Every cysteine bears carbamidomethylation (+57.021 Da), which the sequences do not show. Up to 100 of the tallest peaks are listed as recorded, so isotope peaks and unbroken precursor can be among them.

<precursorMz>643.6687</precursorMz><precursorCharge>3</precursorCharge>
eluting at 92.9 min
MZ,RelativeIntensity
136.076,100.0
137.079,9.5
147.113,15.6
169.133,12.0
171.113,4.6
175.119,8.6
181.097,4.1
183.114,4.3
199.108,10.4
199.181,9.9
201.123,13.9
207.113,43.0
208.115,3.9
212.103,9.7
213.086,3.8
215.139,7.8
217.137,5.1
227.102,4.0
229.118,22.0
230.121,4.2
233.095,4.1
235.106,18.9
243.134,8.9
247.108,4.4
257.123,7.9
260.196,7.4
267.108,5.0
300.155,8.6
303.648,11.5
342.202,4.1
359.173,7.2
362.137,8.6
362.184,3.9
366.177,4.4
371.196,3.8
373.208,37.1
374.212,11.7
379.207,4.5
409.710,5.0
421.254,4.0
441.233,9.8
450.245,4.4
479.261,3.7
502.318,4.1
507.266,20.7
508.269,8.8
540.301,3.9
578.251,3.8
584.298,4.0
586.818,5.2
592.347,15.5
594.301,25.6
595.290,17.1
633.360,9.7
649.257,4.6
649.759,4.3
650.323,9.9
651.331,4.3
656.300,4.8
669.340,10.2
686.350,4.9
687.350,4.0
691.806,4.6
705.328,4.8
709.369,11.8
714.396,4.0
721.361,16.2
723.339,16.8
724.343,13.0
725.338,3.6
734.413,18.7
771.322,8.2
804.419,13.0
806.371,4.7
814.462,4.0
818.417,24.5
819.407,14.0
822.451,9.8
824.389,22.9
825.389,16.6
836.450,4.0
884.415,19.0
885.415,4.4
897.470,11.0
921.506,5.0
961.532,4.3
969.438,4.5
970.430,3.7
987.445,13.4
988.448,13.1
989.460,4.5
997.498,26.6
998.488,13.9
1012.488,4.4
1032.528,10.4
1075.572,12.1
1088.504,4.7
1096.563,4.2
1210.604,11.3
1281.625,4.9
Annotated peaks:
136.076	Imm-Y
137.079	Imm-Y isotope
147.113	y1
199.181	a2
260.196	y2
362.137	int. TME
366.177	int. VHE
450.245	b8-H2O^2
479.261	int. LVHE
502.318	y4
592.347	b5
633.360	y5
669.340	y11^2
705.328	b12-H2O^2
725.338	y12-NH3^2
734.413	y6
804.419	b7
897.470	y7
1012.488	y8
1032.528	b9
What it could be:
1. ILVHEPDLDYTMEILK	probable, 90%
Mods: none
Elemental formula: C88H141N19O27S
Monoisotopic mass: 1927.9965 Da
Share of listed intensity explained: 26%
Backbone bonds with an ion: 9 of 15
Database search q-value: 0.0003
Source protein: Chaperone protein ClpB (clpB, Q8DTC7)
Protein's organism: Streptococcus mutans
Residues the ladder does not order: I1-E5, P6-D7, E13-I14
Probably co-isolated: GNPTLEVEVYTESGAFGR, 3+, precursor 642.65. Ions: y1 175.119, y3 379.207, y5 507.266, y6 594.301, y7 723.339, y8 824.389, y9 987.445

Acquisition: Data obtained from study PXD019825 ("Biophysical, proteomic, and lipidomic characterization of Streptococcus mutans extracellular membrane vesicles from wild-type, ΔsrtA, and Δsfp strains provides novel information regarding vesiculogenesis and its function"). The analysed material came from Streptococcus mutans serotype C. The sample: material: cytoplasmic membrane; medium: Terleckyj defined medium; genotype: sfp deletion. The digestion used trypsin. Instrument of acquisition: Q Exactive HF.